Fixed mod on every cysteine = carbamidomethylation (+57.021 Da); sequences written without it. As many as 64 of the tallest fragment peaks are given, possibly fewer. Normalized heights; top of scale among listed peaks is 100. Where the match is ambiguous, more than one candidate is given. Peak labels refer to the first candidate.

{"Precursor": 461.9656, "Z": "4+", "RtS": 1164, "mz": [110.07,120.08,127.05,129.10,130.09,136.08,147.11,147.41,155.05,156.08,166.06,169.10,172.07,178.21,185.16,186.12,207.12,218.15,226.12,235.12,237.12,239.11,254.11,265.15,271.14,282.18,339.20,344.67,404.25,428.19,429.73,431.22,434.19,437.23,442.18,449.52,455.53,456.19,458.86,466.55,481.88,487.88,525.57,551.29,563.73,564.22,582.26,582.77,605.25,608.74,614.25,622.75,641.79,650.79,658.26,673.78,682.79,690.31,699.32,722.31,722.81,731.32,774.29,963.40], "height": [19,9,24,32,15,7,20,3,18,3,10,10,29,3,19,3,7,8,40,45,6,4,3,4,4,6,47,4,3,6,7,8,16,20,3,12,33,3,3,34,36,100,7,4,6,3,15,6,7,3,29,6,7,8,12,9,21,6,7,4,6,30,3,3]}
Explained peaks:
y12(3+): 487.88
internal PH: 235.12
y11(3+): 455.53
y1-H2O: 129.10
y12(2+): 731.32
y10(2+): 614.25
b2: 172.07
y11(2+): 682.79
y1: 147.11
H immonium: 110.07
b2-NH3: 155.05
y10-CH4SO(2+): 582.26
y1-NH3: 130.09
y11-H2O(2+): 673.78
y2: 218.15
y11-CH4SO(2+): 650.79
Y immonium: 136.08
y10-H2O(2+): 605.25
internal PH-CO: 207.12
y12-CH4SO(2+): 699.32
y13(3+): 525.57
y9(2+): 563.73
y12-H2O(2+) iso1: 722.81
y10-CH4SO(2+) iso1: 582.77
b3: 271.14
y12-H2O(2+): 722.31
y5: 551.29
y6(2+): 344.67
internal HT: 239.11
y8: 963.40
y4: 404.25
b3-NH3: 254.11
internal PHTYCD: 774.29
Rank 1: GNVIPHTYCDHM(+15.99)SVAK, probability 99%
Calculated monoisotopic mass: 1843.8345 Da
Precursor mass error: -0.7 ppm
Intensity explained: 58%
Bond coverage: 12 of 15
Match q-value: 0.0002
Neutral mass: 1843.833 Da
Residues the ladder does not order: G1-N2, C9-D10, S13-V14

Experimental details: Sample conditions: run type: standard; material: synthetic tryptic peptide pool. Mass spectrometer: Orbitrap Fusion ETD. Fragmentation method: HCD. Material: synthetic peptides.